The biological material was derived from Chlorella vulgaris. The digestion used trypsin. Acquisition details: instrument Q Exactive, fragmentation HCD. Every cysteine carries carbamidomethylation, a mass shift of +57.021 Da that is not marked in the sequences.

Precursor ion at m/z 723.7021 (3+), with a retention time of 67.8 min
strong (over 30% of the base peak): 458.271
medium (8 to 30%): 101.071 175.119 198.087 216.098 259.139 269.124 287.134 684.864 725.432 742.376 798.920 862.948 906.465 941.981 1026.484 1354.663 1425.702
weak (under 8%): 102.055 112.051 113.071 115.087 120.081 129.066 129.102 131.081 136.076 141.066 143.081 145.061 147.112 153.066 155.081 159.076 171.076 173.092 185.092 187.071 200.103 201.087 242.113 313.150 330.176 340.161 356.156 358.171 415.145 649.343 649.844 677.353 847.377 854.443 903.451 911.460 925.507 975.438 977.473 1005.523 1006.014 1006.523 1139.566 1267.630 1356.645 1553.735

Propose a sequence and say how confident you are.
ASGAASQLDASERPLAADPSVR
Probability correct: 0.99
Alternative assignments: none in contention

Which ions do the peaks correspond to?
175.119 [y(1)], 458.271 [y(4)], 925.507 [y(9)], 649.343 [y(12)^2], 684.864 [y(13)^2], 742.376 [y(14)^2], 798.920 [y(15)^2], 862.948 [y(16)^2], 906.465 [y(17)^2], 941.981 [y(18)^2], 1006.014 [y(20)^2], 159.076 [b(2)], 216.098 [b(3)], 287.134 [b(4)], 358.171 [b(5)], 854.443 [y(16)-17^2], 141.066 [b(2)-18], 198.087 [b(3)-18], 269.124 [b(4)-18], 340.161 [b(5)-18], 131.081 [a(2)], 259.139 [a(4)], 330.176 [a(5)], 115.087 [internal AA-28], 129.066 [internal GA], 143.081 [internal AA], 145.061 [internal SG], 185.092 [internal PS], 187.071 [internal DA], 200.103 [internal GAA], 101.071 [imm Q], 102.055 [imm E], 649.844 [y(12)^2 M+1], 1006.523 [y(20)^2 M+1]

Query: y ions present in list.
y1, y4, y9, y12, y13, y14, y15, y16, y17, y18 and y20.

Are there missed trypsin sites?
There are none.

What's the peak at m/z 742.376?
Ion: y(14)^2. m/z: 742.376. Corresponds to the last 14 residues (DASERPLAADPSVR), charge 2+.

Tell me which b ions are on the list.
b2, b3, b4 and b5.